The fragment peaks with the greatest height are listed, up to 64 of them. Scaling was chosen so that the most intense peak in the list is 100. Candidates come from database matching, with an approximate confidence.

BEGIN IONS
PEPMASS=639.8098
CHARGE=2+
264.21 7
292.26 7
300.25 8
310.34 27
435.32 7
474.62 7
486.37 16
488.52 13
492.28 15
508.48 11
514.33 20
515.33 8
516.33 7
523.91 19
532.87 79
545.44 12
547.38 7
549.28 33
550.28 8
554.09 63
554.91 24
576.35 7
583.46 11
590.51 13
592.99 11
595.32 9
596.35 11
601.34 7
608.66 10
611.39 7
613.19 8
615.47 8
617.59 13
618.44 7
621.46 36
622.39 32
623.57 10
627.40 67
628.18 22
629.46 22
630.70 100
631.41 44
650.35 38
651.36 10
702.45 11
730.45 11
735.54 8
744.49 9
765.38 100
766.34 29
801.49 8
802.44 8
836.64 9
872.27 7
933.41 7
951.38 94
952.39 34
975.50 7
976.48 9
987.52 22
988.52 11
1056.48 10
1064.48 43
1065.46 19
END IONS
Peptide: LTLWDTGGMER, probability 99%
Mods: none | Molecular formula: C55H87N15O18S | Theoretical neutral mass: 1277.6074 Da | Explained intensity: 57% | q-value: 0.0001 | Protein's organism: Magallana gigas | Order not fixed by the main ion series: E10-R11
Explained peaks: 435.32 y_3+, 492.28 y_4+, 549.28 y_5+, 650.35 y_6+, 765.38 y_7+, 951.38 y_8+, 1064.48 y_9+, 532.87 y_9++, 583.46 y_10++, 514.33 b_4+, 629.46 b_5+, 730.45 b_6+, 975.50 b_9+, 933.41 y_8-H2O+, 310.34 b_3-H2O+, 611.39 b_5-H2O+, 300.25 a_3+, 486.37 a_4+, 601.34 a_5+, 702.45 a_6+, 630.70 parent-H2O++, 515.33 b_4+ isotope, 550.28 y_5+ isotope, 651.36 y_6+ isotope, 766.34 y_7+ isotope, 952.39 y_8+ isotope, 1065.46 y_9+ isotope

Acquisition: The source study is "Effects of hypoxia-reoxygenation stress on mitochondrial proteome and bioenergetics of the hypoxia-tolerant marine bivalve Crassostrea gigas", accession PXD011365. Organism(s): Magallana gigas. The proteins had been digested by trypsin. Expect fragment mass errors of up to 0.5 m/z.